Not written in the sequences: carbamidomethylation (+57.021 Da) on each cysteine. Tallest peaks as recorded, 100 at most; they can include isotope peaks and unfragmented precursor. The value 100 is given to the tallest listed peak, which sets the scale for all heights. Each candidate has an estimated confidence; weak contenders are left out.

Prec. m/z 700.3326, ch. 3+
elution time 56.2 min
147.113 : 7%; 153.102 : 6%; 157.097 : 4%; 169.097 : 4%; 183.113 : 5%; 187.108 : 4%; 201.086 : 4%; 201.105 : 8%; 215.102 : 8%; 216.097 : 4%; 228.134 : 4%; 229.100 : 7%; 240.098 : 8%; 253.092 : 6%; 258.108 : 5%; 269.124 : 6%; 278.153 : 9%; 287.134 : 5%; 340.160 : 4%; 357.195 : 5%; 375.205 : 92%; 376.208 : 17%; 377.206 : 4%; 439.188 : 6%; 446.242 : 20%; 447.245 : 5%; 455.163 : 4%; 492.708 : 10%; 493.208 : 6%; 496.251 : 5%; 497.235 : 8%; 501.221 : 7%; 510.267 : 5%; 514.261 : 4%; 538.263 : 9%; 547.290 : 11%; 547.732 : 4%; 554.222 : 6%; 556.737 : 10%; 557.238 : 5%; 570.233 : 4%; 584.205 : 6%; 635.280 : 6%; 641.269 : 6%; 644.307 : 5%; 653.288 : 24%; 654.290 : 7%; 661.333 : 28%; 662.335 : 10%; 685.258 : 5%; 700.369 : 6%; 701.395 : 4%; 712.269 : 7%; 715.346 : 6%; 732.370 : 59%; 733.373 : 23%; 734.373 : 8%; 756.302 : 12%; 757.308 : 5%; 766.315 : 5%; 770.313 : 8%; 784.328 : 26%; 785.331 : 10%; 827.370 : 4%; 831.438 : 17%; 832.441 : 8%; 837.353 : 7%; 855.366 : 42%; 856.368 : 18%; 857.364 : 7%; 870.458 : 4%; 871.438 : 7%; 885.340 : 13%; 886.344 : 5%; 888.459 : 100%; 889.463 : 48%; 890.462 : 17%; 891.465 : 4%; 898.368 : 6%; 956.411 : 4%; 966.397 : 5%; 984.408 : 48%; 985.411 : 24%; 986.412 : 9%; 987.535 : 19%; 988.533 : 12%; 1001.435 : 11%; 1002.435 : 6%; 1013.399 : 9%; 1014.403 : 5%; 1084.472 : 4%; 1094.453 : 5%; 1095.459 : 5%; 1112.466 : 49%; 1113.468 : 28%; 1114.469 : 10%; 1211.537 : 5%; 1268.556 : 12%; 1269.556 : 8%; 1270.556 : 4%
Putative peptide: VDSVHDMAEQVGVANTAPMK (99%)
Molecular formula: C87H143N25O31S2; Cleavages seen: 16 of 19; Protein match: Xaa-Pro aminopeptidase (pepP, D8DZF0); Residues: 135-154; Precursor neutral mass: 2097.976 Da; Residues the ladder does not order: V1-D2, S3-H5
Marked peaks: y1 147.113 | int. VG 157.097 | int. AP 169.097 | a2 187.108 | int. AE 201.086 | int. PM-CO 201.105 | b2 215.102 | int. NT 216.097 | int. QV 228.134 | int. PM 229.100 | int. EQ-H2O 240.098 | int. HD 253.092 | int. EQ 258.108 | int. ANT-H2O 269.124 | y2 278.153 | int. ANT 287.134 | y3-H2O 357.195 | y3 375.205 | y3 M+1 376.208 | y4 446.242 | y4 M+1 447.245 | b9 2+ 492.708 | b9 2+ M+1 493.208 | a5 510.267 | b5 538.263 | y5 547.290 | b10-H2O 2+ 547.732 | b10 2+ 556.737 | b10 2+ M+1 557.238 | b6-H2O 635.280 | y6-NH3 644.307 | b6 653.288 | b6 M+1 654.290 | y6 661.333 | y6 M+1 662.335 | y7-NH3 715.346 | y7 732.370 | y7 M+1 733.373 | y7 M+2 734.373 | b7-H2O 766.315 | b7 784.328 | b7 M+1 785.331 | a8 827.370 | y8 831.438 | y8 M+1 832.441 | b8-H2O 837.353 | b8 855.366 | b8 M+1 856.368 | y9-NH3 871.438 | y9 888.459 | y9 M+1 889.463 | y9 M+2 890.462 | y9 M+3 891.465 | a9 956.411 | b9-H2O 966.397 | b9 984.408 | b9 M+1 985.411 | b9 M+2 986.412 | y10 987.535 | y10 M+1 988.533 | a10 1084.472 | b10-H2O 1094.453 | b10-H2O M+1 1095.459 | b10 1112.466 | b10 M+1 1113.468 | b10 M+2 1114.469 | b11 1211.537 | b12 1268.556 | b12 M+1 1269.556 | b12 M+2 1270.556

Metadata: Source species: Segatella baroniae B14. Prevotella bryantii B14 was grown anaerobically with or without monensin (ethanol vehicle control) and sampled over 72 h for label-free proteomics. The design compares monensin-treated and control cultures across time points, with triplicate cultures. Sample details: strain: B14; material: cells; medium: M2-B. Protease for the digest: trypsin. The fragmentation method was HCD, and the measurements were made on Q Exactive HF.